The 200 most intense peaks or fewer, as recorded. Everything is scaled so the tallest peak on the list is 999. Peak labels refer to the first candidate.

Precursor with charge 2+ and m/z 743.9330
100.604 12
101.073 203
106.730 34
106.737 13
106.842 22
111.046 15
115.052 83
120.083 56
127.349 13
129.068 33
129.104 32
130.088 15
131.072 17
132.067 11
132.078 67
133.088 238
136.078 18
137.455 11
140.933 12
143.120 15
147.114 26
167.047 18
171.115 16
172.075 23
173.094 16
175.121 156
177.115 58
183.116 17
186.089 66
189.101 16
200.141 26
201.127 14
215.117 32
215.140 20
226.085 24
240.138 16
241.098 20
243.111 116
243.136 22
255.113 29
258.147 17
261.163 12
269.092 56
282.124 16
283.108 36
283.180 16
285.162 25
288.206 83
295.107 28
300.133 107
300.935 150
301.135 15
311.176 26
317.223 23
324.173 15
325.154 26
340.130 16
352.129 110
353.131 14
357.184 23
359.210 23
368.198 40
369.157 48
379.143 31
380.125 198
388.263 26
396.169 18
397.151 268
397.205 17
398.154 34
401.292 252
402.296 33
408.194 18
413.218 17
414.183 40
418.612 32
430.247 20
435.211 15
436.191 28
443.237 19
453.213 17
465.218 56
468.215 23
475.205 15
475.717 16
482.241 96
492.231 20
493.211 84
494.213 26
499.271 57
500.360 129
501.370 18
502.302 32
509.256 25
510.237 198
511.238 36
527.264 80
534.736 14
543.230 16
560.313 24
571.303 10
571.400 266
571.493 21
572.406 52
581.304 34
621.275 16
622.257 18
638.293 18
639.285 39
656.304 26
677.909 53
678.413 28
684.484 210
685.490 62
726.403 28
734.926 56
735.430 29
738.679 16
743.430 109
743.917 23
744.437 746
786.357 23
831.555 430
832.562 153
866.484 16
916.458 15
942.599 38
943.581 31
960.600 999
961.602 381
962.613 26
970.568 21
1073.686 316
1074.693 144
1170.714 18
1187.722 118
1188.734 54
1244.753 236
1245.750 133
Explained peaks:
y1 +R 175.12
y2 +I 288.21
y3 +L 401.29
y4 +V 500.36
y5 +A 571.40
y6 +L 684.48
y7 +F 831.56
y8 +E 960.60
y9 +I 1073.69
y10 +N 1187.72
y11 +G 1244.75
b2 +GG 115.05
b3 +Q 243.11
b4 +G 300.13
b5 +N 414.18
b6 +I 527.26
b7 +E 656.30
b9 +FL 916.46
y8-H2O 942.60
y8-NH3 943.58
y10-NH3 1170.71
y12-H2O^2 677.91
b3-NH3 226.09
b4-H2O 282.12
b4-NH3 283.11
b5-H2O 396.17
b5-NH3 397.15
b6-H2O 509.26
b6-NH3 510.24
b7-H2O 638.29
b7-NH3 639.29
b8-NH3 786.36
a3 215.12
a6 499.27
p-H2O^2 734.93
int(AV-CO) 143.12
int(AV) 171.12
int(GN) 172.08
int(GQ) 186.09
int(IE-CO) 215.14
int(IE) 243.14
int(FL) 261.16
int(GNI) 285.16
int(NIE) 357.18
int(QGNI) 413.22
immonium Q 101.07
immonium F 120.08
b4 M+1 301.14
b5-NH3 M+1 398.15
y3 M+1 402.30
b6-NH3 M+1 511.24
y5 M+1 572.41
y12-H2O^2 M+1 678.41
y6 M+1 685.49
p-H2O^2 M+1 735.43
y7 M+1 832.56
y8 M+1 961.60
y8 M+2 962.61
y9 M+1 1074.69
y10 M+1 1188.73
y11 M+1 1245.75
Top hit: GGQGNIEFLAVLIR
Est. probability: 0.99
Elemental formula: C67H111N19O19; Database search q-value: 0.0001; Precursor neutral mass: 1485.851 Da

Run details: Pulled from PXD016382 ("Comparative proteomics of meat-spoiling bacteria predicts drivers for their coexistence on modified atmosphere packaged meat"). The proteins underwent trypsin digestion. MS/MS on Q Exactive HF-X, fragmentation by HCD.